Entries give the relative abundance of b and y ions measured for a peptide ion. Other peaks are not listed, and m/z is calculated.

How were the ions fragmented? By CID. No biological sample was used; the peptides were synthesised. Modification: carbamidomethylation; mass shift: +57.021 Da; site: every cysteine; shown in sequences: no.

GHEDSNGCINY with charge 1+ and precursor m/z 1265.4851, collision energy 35
1084.411 (Intensität 999) "b(10)"
970.368 (Intensität 982) "b(9)"
857.284 (Intensität 380) "b(8)"
942.362 (Intensität 192) "y(8)"
1071.405 (Intensität 117) "y(9)"
697.254 (Intensität 115) "b(7)"
640.232 (Intensität 111) "b(6)"
827.335 (Intensität 64) "y(7)"
1208.464 (Intensität 39) "y(10)"
740.303 (Intensität 28) "y(6)"
439.157 (Intensität 27) "b(4)"
526.189 (Intensität 27) "b(5)"
626.260 (Intensität 10) "y(5)"
569.239 (Intensität 8) "y(4)"
409.208 (Intensität 1) "y(3)"

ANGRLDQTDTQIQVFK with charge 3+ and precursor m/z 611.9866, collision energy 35
600.784 (Intensität 999) "b(11)²⁺"
762.451 (Intensität 643) "y(6)"
634.392 (Intensität 590) "y(5)"
770.889 (Intensität 522) "b(14)²⁺"
521.308 (Intensität 421) "y(4)"
486.231 (Intensität 416) "b(9)²⁺"
863.499 (Intensität 398) "y(7)"
844.424 (Intensität 397) "b(15)²⁺"
657.326 (Intensität 329) "b(12)²⁺"
824.936 (Intensität 319) "y(14)²⁺"
393.250 (Intensität 310) "y(3)"
721.355 (Intensität 302) "b(13)²⁺"
294.181 (Intensität 264) "y(2)"
978.525 (Intensität 232) "y(8)"
536.755 (Intensität 204) "b(10)²⁺"
755.379 (Intensität 184) "b(7)"
432.253 (Intensität 155) "y(7)²⁺"
428.717 (Intensität 135) "b(8)²⁺"
971.454 (Intensität 129) "b(9)"
627.321 (Intensität 124) "b(6)"
856.427 (Intensität 114) "b(8)"
540.290 (Intensität 92) "y(9)²⁺"
1079.573 (Intensität 70) "y(9)"
378.193 (Intensität 65) "b(7)²⁺"
604.320 (Intensität 63) "y(10)²⁺"
489.766 (Intensität 53) "y(8)²⁺"
512.294 (Intensität 47) "b(5)"
381.729 (Intensität 38) "y(6)²⁺"
399.210 (Intensität 35) "b(4)"
1072.502 (Intensität 30) "b(10)"
186.087 (Intensität 28) "b(2)"
661.833 (Intensität 28) "y(11)²⁺"
718.375 (Intensität 20) "y(12)²⁺"
881.958 (Intensität 15) "y(15)²⁺"
314.164 (Intensität 14) "b(6)²⁺"
1200.560 (Intensität 13) "b(11)"
796.426 (Intensität 11) "y(13)²⁺"
243.109 (Intensität 10) "b(3)"
197.128 (Intensität 7) "y(3)²⁺"
317.700 (Intensität 6) "y(5)²⁺"
1313.644 (Intensität 6) "b(12)"
261.158 (Intensität 4) "y(4)²⁺"
1207.632 (Intensität 3) "y(10)"
200.109 (Intensität 3) "b(4)²⁺"
1441.703 (Intensität 2) "b(13)"

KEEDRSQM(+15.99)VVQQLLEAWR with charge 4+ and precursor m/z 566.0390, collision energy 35
737.851 (Intensität 999) "b(12)²⁺"
794.393 (Intensität 734) "b(13)²⁺"
674.362 (Intensität 717) "y(5)"
610.640 (Intensität 221) "b(15)³⁺"
432.235 (Intensität 214) "y(3)"
609.793 (Intensität 132) "b(10)²⁺"
561.278 (Intensität 102) "y(4)"
634.319 (Intensität 101) "b(16)³⁺"
787.446 (Intensität 76) "y(6)"
449.550 (Intensität 75) "b(11)³⁺"
337.685 (Intensität 70) "y(5)²⁺"
361.198 (Intensität 65) "y(2)"
850.935 (Intensität 64) "b(14)²⁺"
658.315 (Intensität 55) "b(5)"
406.864 (Intensität 46) "b(10)³⁺"
915.457 (Intensität 41) "b(15)²⁺"
915.505 (Intensität 41) "y(7)"
394.227 (Intensität 28) "y(6)²⁺"
458.256 (Intensität 27) "y(7)²⁺"
175.119 (Intensität 27) "y(1)"
522.285 (Intensität 22) "y(8)²⁺"
510.724 (Intensität 22) "b(8)²⁺"
696.346 (Intensität 21) "b(17)³⁺"
711.685 (Intensität 19) "y(17)³⁺"
502.214 (Intensität 19) "b(4)"
571.819 (Intensität 18) "y(9)²⁺"
621.354 (Intensität 16) "y(10)²⁺"
625.656 (Intensität 15) "y(15)³⁺"
329.661 (Intensität 11) "b(5)²⁺"
281.143 (Intensität 9) "y(4)²⁺"
437.207 (Intensität 8) "b(7)²⁺"
373.841 (Intensität 8) "b(9)³⁺"
745.348 (Intensität 7) "b(6)"
950.975 (Intensität 6) "b(16)²⁺"
802.417 (Intensität 5) "y(13)²⁺"
668.670 (Intensität 5) "y(16)³⁺"
387.187 (Intensität 4) "b(3)"
258.145 (Intensität 4) "b(2)"
560.259 (Intensität 4) "b(9)²⁺"
587.314 (Intensität 3) "y(14)³⁺"
1043.563 (Intensität 3) "y(8)"
373.177 (Intensität 2) "b(6)²⁺"
1002.502 (Intensität 2) "y(16)²⁺"
880.467 (Intensität 2) "y(14)²⁺"
249.121 (Intensität 2) "b(6)³⁺"
181.103 (Intensität 1) "y(2)²⁺"
873.406 (Intensität 1) "b(7)"
1020.441 (Intensität 1) "b(8)"
220.110 (Intensität 1) "b(5)³⁺"
1218.578 (Intensität 1) "b(10)"
194.097 (Intensität 1) "b(3)²⁺"
1346.637 (Intensität 1) "b(11)"

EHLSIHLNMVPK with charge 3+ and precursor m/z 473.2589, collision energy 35
467.225 (Intensität 999) "b(4)"
519.792 (Intensität 301) "y(9)²⁺"
576.334 (Intensität 213) "y(10)²⁺"
587.805 (Intensität 52) "b(10)²⁺"
588.317 (Intensität 52) "y(5)"
419.734 (Intensität 49) "y(7)²⁺"
244.166 (Intensität 41) "y(2)"
701.401 (Intensität 36) "y(6)"
538.271 (Intensität 18) "b(9)²⁺"
267.109 (Intensität 14) "b(2)"
476.276 (Intensität 12) "y(8)²⁺"
351.204 (Intensität 11) "y(6)²⁺"
359.188 (Intensität 10) "b(6)²⁺"
415.730 (Intensität 10) "b(7)²⁺"
380.193 (Intensität 8) "b(3)"
636.332 (Intensität 8) "b(11)²⁺"
343.234 (Intensität 5) "y(3)"
580.309 (Intensität 5) "b(5)"
838.460 (Intensität 4) "y(7)"
147.113 (Intensität 4) "y(1)"
717.368 (Intensität 4) "b(6)"
234.116 (Intensität 4) "b(4)²⁺"
644.863 (Intensität 3) "y(11)²⁺"
474.274 (Intensität 1) "y(4)"
294.662 (Intensität 1) "y(5)²⁺"
172.121 (Intensität 1) "y(3)²⁺"
951.544 (Intensität 1) "y(8)"
1174.604 (Intensität 1) "b(10)"
1075.535 (Intensität 1) "b(9)"
944.495 (Intensität 1) "b(8)"
1038.576 (Intensität 1) "y(9)"
830.452 (Intensität 1) "b(7)"